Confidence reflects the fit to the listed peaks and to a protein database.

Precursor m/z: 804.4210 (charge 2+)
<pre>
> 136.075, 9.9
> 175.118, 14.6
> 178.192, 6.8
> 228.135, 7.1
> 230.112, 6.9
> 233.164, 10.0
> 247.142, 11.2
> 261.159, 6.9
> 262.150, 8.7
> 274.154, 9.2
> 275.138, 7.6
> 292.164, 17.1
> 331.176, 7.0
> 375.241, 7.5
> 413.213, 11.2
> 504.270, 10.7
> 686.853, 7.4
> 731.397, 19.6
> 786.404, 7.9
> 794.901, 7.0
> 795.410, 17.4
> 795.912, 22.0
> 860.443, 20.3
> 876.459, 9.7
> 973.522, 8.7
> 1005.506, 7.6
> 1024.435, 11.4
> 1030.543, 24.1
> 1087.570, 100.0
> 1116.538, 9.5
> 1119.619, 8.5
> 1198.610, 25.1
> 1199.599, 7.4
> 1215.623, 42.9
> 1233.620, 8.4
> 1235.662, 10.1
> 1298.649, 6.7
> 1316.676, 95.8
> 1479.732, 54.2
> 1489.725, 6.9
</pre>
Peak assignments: 175.118 y1, 262.150 y2, 504.270 y4, 731.397 y6, 860.443 y7, 973.522 y8, 1030.543 y9, 1087.570 y10, 1215.623 y11, 1316.676 y12, 1479.732 y13, 292.164 b2, 1233.620 b11, 1198.610 y11-NH3, 1298.649 y12-H2O, 274.154 b2-H2O, 275.138 b2-NH3, 795.410 precursor-H2O²⁺, 795.912 precursor-NH3²⁺, 230.112 internal-TQ, 136.075 Imm-Y
Possible identities: {"KYTQGGLENLELSR": 0.99}
PTMs: none
Calculated monoisotopic mass: 1606.8315 Da
Precursor mass error: -2.5 ppm
Bond coverage: 12 of 13
Protein match: ER membrane protein complex subunit 2 (EMC2, Q15006)
Residues: 199-212
Measured neutral mass: 1606.827 Da
Cleavage: one end was not made by the enzyme

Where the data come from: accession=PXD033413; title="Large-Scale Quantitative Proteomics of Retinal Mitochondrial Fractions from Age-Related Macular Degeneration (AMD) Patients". Taxon: Homo sapiens. The sample: material: retinal pigment epithelium, organelle-enriched fraction; clinical group: early AMD (Minnesota Grading System stage 2). Enzymatic digestion was performed using trypsin. The instrument used was Orbitrap Fusion Lumos.